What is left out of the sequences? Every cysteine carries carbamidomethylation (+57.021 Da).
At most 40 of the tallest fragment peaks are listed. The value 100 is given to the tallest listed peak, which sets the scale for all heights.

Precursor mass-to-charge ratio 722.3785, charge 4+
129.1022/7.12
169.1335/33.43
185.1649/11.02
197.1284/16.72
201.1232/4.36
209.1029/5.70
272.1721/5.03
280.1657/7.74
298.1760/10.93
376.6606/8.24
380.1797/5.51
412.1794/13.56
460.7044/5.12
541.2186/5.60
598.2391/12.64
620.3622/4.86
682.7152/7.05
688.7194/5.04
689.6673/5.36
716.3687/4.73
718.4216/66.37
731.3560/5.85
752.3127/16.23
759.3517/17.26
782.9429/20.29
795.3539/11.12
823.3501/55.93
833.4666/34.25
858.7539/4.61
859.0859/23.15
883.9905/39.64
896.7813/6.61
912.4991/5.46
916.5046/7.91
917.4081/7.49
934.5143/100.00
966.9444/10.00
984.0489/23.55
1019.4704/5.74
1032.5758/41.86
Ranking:
* AHNM(ox)AGPGAPVTTTEPVTVQEILQRPR (prob. 99%)
Formula: C123H204N38O40S
Theoretical neutral mass: 2885.4818 Da
Precursor mass error: +1.1 ppm
Backbone bonds with an ion: 13 of 26
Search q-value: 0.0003
Observed mass: 2885.485 Da
Residues the ladder does not order: A1-H2, N3-A5, P7-G8, P16-V17, T18-R25, P26-R27
Identified fragments: 169.1335 internal PV-CO, 197.1284 internal PV, 201.1232 internal VT, 209.1029 b2, 272.1721 y2, 280.1657 internal PVT-H2O, 298.1760 internal PVT, 376.6606 b8++, 412.1794 b9++, 460.7044 b10++, 541.2186 b5, 598.2391 b6, 620.3622 y10++, 688.7194 y18+++, 718.4216 y12++, 752.3127 b8, 759.3517 b9-CH4SO, 782.9429 y13++, 795.3539 a9, 823.3501 b9, 833.4666 y14++, 883.9905 y15++, 934.5143 y16++, 984.0489 y17++, 1019.4704 b11, 1032.5758 y18++

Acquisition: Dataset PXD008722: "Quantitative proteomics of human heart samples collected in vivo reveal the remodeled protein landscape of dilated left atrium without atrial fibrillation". The sample was prepared from Homo sapiens. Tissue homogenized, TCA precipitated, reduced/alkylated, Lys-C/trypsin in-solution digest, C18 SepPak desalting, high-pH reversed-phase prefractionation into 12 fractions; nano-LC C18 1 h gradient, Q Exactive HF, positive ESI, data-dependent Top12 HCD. Proteins were digested with trypsin. MS2 fragmentation method: HCD.